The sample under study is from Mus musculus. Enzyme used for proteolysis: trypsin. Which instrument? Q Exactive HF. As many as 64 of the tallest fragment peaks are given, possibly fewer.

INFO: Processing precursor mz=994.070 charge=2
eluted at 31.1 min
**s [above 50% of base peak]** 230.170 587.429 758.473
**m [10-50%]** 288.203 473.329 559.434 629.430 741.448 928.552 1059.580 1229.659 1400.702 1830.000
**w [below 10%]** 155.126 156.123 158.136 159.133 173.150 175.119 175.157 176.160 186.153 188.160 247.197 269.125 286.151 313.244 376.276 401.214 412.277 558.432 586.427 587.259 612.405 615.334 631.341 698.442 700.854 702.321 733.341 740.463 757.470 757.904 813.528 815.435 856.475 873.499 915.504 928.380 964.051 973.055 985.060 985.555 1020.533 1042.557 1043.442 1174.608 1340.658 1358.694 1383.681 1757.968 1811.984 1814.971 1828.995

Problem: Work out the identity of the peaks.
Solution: y1 at 376.276; y2 at 473.329; y3 at 629.430; y4 at 758.473; y5 at 873.499; y6 at 1059.580; y7 at 1174.608; y9 at 1400.702; y9^2 at 700.854; b1 at 587.429; b3 at 813.528; b4 at 928.552; b6 at 1229.659; b6^2 at 615.334; b7 at 1358.694; b8^2 at 757.904; y3-NH3 at 612.405; y4-H2O at 740.463; y4-NH3 at 741.448; y5-NH3 at 856.475; y6-NH3 at 1042.557; y9-NH3 at 1383.681; a1 at 559.434; prec-H2O^2 at 985.060; prec-NH3^2 at 985.555; int(ER) at 286.151; int(WDER) at 587.259; intact tag at 230.170

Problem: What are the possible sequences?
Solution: (tmt)-K(tmt)PEDWDERPK(tmt) (almost certain, 99%)

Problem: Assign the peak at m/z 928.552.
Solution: m/z: 928.552 | Ion: b4 | Description: the first 4 residues (KPED), charge 1+

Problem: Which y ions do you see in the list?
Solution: y1, y2, y3, y4, y5, y6, y7 and y9.

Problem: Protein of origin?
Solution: Calnexin (Canx, P35564), residues 284 to 293.